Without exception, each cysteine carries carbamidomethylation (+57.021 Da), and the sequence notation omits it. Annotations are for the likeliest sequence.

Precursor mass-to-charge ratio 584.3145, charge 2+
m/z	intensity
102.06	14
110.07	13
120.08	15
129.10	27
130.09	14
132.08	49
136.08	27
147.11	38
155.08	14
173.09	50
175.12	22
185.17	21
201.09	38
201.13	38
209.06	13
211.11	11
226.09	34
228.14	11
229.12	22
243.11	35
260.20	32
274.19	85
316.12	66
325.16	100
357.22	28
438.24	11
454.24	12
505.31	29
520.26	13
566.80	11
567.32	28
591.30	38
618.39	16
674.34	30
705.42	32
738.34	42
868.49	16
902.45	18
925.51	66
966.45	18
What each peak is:
147.11: y1 +K
260.20: y2 +I
505.31: y5 +GST
618.39: y6 +L
705.42: y7 +S
868.49: y8 +Y
925.51: y9 +G
243.11: b2 +NQ
129.10: y1-H2O
130.09: y1-NH3
226.09: b2-NH3
136.08: Y immonium
Proposed sequence: NQGYSLGSTIK 99%
Molecular formula: C50H82N14O18; Calculated monoisotopic mass: 1166.5932 Da; Backbone bonds with an ion: 7 of 10; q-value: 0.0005; Organism: Carnobacterium divergens; Residues the ladder does not order: N1-Q2, G7-T9

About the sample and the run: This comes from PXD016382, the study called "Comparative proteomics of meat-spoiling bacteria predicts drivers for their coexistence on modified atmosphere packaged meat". Experimental condition: material: bacterial cells; medium: meat simulation medium; time: exponential growth phase. The proteins had been digested by trypsin. Fragmentation: HCD; instrument: Q Exactive HF-X.